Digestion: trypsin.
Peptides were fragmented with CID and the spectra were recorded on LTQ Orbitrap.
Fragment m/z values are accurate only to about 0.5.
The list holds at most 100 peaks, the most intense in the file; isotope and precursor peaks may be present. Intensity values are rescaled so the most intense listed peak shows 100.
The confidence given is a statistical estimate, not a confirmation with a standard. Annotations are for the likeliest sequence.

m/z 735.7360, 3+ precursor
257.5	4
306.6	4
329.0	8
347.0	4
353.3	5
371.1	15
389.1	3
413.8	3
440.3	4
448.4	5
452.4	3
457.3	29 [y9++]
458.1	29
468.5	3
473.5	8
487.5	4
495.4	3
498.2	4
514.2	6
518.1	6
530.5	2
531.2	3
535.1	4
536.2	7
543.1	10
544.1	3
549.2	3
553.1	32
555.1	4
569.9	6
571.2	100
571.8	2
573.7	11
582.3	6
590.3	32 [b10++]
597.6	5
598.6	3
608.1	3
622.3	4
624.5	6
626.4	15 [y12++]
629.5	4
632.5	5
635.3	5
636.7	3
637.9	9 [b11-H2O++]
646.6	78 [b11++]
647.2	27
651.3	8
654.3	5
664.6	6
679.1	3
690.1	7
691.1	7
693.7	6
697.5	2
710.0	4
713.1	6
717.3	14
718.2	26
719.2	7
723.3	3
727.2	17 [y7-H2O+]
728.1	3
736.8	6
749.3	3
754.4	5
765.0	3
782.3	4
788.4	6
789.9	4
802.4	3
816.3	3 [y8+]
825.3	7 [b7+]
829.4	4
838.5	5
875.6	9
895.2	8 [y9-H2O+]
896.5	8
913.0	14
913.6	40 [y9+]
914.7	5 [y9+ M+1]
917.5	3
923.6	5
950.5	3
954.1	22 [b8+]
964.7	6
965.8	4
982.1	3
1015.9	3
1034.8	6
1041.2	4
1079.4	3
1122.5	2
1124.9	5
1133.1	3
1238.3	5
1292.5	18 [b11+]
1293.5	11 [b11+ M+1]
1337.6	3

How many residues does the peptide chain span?
It has 20 residues.

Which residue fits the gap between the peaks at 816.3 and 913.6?
Between the peaks lies a gap of 97.3, matching proline (P), for which the residue mass is 97.1.

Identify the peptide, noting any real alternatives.
TNHIVLFEPQIPANTGNIAR
ID confidence: 0.99
Also possible: none in contention

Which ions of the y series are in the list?
y8, y9 and y12.

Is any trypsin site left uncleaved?
There are none.

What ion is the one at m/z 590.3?
m/z 590.3 corresponds to b10++, i.e. the first 10 residues (TNHIVLFEPQ), charge 2+.

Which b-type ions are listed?
b7, b8, b10 and b11.